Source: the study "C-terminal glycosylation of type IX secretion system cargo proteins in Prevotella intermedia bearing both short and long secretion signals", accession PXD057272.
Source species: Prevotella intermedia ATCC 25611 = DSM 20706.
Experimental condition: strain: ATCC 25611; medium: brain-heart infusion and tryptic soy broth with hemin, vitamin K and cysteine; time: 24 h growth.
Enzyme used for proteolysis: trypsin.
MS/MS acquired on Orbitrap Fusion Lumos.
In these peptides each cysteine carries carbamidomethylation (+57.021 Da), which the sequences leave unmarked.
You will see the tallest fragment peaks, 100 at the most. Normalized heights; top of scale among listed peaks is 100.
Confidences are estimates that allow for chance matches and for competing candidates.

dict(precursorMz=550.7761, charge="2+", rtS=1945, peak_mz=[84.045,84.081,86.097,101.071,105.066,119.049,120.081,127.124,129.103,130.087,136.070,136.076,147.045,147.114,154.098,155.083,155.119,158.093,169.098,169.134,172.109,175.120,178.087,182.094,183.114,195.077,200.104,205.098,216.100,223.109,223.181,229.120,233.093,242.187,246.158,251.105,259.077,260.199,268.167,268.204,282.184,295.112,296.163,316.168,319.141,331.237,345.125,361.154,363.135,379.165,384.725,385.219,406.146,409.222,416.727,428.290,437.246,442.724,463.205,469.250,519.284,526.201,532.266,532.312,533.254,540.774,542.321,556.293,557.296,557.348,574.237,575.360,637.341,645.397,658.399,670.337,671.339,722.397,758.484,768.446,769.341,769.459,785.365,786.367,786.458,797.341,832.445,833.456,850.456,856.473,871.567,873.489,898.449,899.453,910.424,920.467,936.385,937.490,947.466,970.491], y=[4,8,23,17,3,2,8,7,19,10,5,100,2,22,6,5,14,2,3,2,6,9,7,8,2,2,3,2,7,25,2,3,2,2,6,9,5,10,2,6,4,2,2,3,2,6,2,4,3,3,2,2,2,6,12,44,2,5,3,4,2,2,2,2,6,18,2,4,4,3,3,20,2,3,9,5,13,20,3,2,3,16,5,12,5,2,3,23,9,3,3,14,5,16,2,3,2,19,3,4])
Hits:
1. YSQM[Oxidation]FPALK [very high]
PTMs: oxidation on M4; Elemental formula: C51H77N11O14S; Intensity explained: 58%; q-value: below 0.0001; Neutral mass: 1099.538 Da; Residues whose order the peaks leave open: none
Assigned peaks: 136.076 (imm. Y) | 428.290 (y4) | 223.109 (a2) | 86.097 (imm. L/I) | 147.114 (y1) | 575.360 (y5) | 722.397 (y6) | 937.490 (y8) | 129.103 (y1-H2O) | 101.071 (imm. Q) | 873.489 (y8-CH4SO) | 260.199 (y2) | 130.087 (y1-NH3) | 251.105 (b2) | 658.399 (y6-CH4SO) | 850.456 (y7) | 84.081 (imm. K-NH3) | 120.081 (imm. F) | 216.100 (int. SQ) | 331.237 (y3) | 786.458 (y7-CH4SO) | 361.154 (b3-H2O) | 84.045 (imm. Q-NH3) | 469.250 (y8++) | 282.184 (int. PAL) | 169.098 (int. PA) | 379.165 (b3) | 363.135 (int. SQM[Oxidation]) | 316.168 (int. FPA) | 920.467 (y8-NH3) | 463.205 (int. M[Oxidation]FPA) | 295.112 (int. M[Oxidation]F) | 437.246 (y8-CH4SO++) | 526.201 (b4) | 242.187 (y2-H2O) | 345.125 (int. SQM[Oxidation]-H2O) | 233.093 (b2-H2O)
Probable co-eluting peptide: QALDNFYAR/2 at m/z 549.27, with 175.120 (y1) | 200.104 (b2) | 246.158 (y2) | 409.222 (y3) | 556.293 (y4) | 670.337 (y5) | 785.365 (y6) | 898.449 (y7)